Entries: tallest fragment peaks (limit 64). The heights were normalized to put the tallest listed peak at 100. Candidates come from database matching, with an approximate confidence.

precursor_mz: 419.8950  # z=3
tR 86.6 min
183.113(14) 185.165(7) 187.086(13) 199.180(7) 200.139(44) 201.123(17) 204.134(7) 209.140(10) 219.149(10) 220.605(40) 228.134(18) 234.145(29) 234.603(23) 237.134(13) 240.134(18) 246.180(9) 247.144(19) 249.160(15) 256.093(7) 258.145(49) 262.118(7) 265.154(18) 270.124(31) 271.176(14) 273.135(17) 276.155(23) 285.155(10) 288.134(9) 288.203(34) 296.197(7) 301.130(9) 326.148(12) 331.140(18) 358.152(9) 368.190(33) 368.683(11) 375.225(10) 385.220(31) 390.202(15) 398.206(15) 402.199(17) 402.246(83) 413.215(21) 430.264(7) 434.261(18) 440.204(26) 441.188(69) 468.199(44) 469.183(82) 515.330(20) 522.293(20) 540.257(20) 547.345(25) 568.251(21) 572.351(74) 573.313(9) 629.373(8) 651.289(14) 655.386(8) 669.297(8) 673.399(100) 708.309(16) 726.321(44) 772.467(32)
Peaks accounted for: 288.203 = y2, 402.246 = y3, 515.330 = y4, 572.351 = y5, 673.399 = y6, 772.467 = y7, 271.176 = y2-NH3, 385.220 = y3-NH3, 655.386 = y6-H2O, 331.140 = b3-H2O, 468.199 = b4-H2O, 469.183 = b4-NH3, 234.603 = b4-H2O^2, 568.251 = b5-NH3, 669.297 = b6-NH3, 726.321 = b7-NH3, 183.113 = int. VT-H2O, 200.139 = int. LN-CO, 201.123 = int. VT, 209.140 = int. HV-CO, 228.134 = int. LN, 237.134 = int. HV, 240.134 = int. VTG-H2O, 258.145 = int. VTG, 273.135 = int. YH-CO, 285.155 = int. GLN, 301.130 = int. YH, 358.152 = int. GYH
Putative IDs:
* QGYHVTGLNIR, probability 99%
Bonds covered: 6 of 10; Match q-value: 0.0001; Source protein: tRNA-specific 2-thiouridylase MnmA (mnmA, Q8KBD3); Position in protein: 27-37; Protein's organism: Chlorobaculum tepidum; Neutral mass: 1256.663 Da

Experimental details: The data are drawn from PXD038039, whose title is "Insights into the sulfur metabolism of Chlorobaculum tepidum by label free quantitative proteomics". The sample originates from Chlorobaculum tepidum TLS. Conditions of this sample: material: whole cell lysate; time: 20 hours post incubation. The digesting enzyme was trypsin. Method used for fragmentation: HCD.